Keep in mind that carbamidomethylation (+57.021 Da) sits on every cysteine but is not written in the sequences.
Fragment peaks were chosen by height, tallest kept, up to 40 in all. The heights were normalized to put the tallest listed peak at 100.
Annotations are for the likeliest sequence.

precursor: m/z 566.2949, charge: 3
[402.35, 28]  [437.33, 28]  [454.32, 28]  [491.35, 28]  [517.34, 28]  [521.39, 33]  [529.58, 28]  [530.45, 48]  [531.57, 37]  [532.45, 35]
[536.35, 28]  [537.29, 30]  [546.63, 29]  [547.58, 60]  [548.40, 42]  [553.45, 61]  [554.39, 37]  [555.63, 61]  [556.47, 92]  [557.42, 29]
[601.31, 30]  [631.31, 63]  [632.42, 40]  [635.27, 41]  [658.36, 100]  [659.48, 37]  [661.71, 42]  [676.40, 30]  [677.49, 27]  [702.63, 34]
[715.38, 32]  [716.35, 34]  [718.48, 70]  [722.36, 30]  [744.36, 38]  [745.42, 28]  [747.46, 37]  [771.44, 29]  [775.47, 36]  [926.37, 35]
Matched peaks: [(454.32, "y4+"), (601.31, "y5+"), (658.36, "y6+"), (771.44, "y7+"), (661.71, "y12++"), (718.48, "y13++"), (775.47, "y14++"), (517.34, "y14+++"), (926.37, "b8+"), (747.46, "b13++"), (437.33, "y4-NH3+"), (491.35, "y9-H2O++"), (659.48, "y6+ M+1")]
Rank 1: FNLAHDEVLGFIHGK
Posterior probability: 99%
Lower-ranked matches: none close
Modified residues: none
Molecular formula: C79H117N21O21
Monoisotopic mass: 1695.8733 Da
Precursor error: -6.1 ppm
Backbone bonds with an ion: 8 of 14
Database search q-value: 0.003

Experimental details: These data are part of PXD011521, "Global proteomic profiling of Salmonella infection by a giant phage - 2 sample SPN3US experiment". Protein cleavage by trypsin. Mass spectrometer used: LTQ Orbitrap Velos. Fragment tolerance: 0.5 m/z.